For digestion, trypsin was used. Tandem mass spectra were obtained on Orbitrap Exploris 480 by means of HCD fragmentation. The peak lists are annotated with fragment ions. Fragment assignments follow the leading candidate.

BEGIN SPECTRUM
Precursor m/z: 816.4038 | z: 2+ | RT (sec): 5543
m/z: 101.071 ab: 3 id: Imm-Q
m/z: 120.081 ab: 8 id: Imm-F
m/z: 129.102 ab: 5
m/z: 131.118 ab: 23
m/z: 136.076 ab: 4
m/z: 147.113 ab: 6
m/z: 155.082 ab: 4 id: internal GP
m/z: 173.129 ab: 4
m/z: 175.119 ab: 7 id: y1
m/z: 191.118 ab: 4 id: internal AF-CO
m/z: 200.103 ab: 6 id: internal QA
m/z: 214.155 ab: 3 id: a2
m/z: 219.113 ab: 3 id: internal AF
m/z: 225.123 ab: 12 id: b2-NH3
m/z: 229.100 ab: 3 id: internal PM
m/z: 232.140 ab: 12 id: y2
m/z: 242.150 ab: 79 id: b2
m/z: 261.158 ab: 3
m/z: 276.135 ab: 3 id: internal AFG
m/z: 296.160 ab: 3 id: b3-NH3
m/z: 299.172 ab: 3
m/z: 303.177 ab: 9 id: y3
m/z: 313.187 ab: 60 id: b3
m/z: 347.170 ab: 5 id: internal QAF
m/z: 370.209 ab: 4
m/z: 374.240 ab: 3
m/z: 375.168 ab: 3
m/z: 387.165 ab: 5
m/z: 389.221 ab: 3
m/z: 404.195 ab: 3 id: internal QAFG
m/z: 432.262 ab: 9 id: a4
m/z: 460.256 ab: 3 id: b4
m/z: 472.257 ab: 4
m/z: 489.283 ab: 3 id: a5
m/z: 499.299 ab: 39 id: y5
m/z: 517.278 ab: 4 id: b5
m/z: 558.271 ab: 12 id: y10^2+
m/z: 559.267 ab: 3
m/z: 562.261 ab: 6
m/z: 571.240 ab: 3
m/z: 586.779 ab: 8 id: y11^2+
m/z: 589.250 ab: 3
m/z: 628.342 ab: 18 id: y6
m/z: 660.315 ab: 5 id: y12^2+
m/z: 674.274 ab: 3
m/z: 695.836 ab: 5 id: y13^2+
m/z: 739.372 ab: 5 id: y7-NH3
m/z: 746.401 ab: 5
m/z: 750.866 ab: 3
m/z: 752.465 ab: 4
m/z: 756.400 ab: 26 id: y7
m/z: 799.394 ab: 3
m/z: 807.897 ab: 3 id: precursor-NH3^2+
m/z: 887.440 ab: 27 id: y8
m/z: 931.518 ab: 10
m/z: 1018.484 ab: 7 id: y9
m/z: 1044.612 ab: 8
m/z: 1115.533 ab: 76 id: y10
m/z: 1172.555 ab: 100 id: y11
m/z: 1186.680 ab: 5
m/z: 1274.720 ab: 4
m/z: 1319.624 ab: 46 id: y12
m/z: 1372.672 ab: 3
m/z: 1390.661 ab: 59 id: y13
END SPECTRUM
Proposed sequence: LQAFGPMMQEPVAGR (prob. 0.99)
Mods: none
Formula: C71H114N20O20S2
Mass error: -1.8 ppm
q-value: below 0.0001
Probable co-eluting peptide: TDTEAALNAATTVLNK/2 at m/z 816.93, with y1 147.113, y2 261.158, y3 374.240, b6 589.250, y9 931.518, y10 1044.612, y12 1186.680